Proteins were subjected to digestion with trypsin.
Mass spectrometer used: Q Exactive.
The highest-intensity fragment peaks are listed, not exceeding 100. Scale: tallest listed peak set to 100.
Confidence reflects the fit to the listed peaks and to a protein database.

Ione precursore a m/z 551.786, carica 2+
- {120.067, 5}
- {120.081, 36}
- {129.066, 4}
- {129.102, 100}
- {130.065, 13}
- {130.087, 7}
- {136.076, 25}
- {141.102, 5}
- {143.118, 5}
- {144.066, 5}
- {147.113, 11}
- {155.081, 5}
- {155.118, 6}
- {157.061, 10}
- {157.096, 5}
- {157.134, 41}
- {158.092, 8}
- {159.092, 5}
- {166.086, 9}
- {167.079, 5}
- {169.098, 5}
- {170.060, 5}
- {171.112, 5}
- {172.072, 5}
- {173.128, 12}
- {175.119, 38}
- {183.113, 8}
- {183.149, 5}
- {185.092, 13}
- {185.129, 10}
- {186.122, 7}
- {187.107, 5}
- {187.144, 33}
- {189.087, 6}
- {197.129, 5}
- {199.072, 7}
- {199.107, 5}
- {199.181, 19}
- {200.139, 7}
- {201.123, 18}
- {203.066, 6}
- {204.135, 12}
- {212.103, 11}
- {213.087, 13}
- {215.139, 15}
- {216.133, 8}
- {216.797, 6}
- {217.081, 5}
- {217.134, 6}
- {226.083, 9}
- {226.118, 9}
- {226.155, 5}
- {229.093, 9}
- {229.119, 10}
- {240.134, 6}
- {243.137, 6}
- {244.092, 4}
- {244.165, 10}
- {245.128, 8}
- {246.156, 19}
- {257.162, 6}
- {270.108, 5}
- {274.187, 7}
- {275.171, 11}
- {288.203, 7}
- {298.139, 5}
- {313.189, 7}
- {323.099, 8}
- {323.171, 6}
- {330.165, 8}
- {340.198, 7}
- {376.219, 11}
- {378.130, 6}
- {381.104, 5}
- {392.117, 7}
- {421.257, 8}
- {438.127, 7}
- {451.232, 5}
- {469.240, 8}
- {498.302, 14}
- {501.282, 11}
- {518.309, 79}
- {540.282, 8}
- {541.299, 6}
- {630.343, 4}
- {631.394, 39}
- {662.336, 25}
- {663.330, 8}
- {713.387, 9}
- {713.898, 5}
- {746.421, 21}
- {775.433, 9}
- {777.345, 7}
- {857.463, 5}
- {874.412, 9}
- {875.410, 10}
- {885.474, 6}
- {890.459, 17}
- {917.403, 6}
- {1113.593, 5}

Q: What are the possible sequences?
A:
* GGNQDLPFVR (confident)

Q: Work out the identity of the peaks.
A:
y4: 518.309
y5: 631.394
y1: 175.119
immonium F: 120.081
y6: 746.421
y4-NH3: 501.282
b3: 229.093
y3: 421.257
y1-NH3: 158.092
y2: 274.187
y2-NH3: 257.162

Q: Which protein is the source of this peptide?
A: D-xylose 1-dehydrogenase (NADP(+), D-xylono-1,5-lactone-forming) (AA0117_g7768, A0A4Q4NBX8, Alternaria alternata), residues 272 to 281; number of other genes with the same peptide: 1.